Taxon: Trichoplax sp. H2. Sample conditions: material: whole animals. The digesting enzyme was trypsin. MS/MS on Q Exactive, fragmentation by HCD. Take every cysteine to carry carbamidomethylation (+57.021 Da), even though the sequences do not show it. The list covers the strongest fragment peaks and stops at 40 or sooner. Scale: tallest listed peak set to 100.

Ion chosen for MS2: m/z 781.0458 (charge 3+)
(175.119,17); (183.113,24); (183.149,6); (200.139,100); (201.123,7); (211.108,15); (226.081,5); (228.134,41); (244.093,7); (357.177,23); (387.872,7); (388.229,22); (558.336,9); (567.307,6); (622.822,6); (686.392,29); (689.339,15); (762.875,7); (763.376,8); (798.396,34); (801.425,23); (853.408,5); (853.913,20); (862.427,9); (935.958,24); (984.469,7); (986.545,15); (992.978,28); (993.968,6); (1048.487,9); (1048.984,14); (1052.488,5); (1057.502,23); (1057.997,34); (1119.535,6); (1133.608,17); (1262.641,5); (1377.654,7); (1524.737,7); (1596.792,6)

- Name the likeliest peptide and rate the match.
  NLENFQAFDEFGKDQGINVR
Match confidence: firm

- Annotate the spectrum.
  y1 (175.119) | a2 (200.139) | b2-NH3 (211.108) | internal EN-H2O (226.081) | b2 (228.134) | internal EN (244.093) | b3 (357.177) | y3 (388.229) | y5 (558.336) | y10++ (567.307) | y11-H2O++ (622.822) | y6 (686.392) | y12++ (689.339) | y13++ (762.875) | y13++ isotope (763.376) | y14++ (798.396) | y7 (801.425) | y15-H2O++ (853.408) | y15-NH3++ (853.913) | y15++ (862.427) | y16++ (935.958) | y17-NH3++ (984.469) | y9 (986.545) | y17++ (992.978) | y18-H2O++ (1048.487) | y18-NH3++ (1048.984) | y18++ (1057.502) | y18++ isotope (1057.997) | y10 (1133.608) | y11 (1262.641) | y12 (1377.654) | y13 (1524.737)

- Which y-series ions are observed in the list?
  y1, y3, y5, y6, y7, y9, y10, y11, y12, y13, y14, y15, y16, y17 and y18.

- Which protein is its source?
  ENTH domain-containing protein (TRIADDRAFT_28370, B3S2W7, Trichoplax adhaerens), residues 94 to 113.

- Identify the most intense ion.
  The annotation at m/z 200.139 is a2, which stands for the first 2 residues (NL), charge 1+, minus CO.